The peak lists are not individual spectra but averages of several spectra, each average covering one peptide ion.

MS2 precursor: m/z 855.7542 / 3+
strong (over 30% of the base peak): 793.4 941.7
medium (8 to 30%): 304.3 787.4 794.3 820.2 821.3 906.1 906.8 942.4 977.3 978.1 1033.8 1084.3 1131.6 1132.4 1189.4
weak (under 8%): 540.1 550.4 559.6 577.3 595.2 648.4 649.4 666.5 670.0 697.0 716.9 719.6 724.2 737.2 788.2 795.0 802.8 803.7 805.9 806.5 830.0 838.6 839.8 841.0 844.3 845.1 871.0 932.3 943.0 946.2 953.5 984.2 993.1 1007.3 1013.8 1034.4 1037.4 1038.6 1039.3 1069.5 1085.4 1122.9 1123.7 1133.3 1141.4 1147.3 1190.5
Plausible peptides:
1. STPLTLAAAENSAFIHHTHFDER: secure
Modifications: none
Calculated monoisotopic mass: 2564.2408 Da
Share of listed intensity explained: 52%
Backbone bonds with an ion: 9 of 22
Taxon: Escherichia coli
Ion assignments:
304.3	y2
787.4	y6-NH3 or y21-H2O+++
793.4	y21+++
805.9	y13++
906.1	y15++
941.7	y16++
977.3	y17++
1033.8	y18++
1069.5	b11
1084.3	y19++
1131.6	b21++ or y20-H2O++
1189.4	y21++

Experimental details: The sample originates from Escherichia coli. Fragmentation used: CID. Fragment tolerance: 0.5 m/z.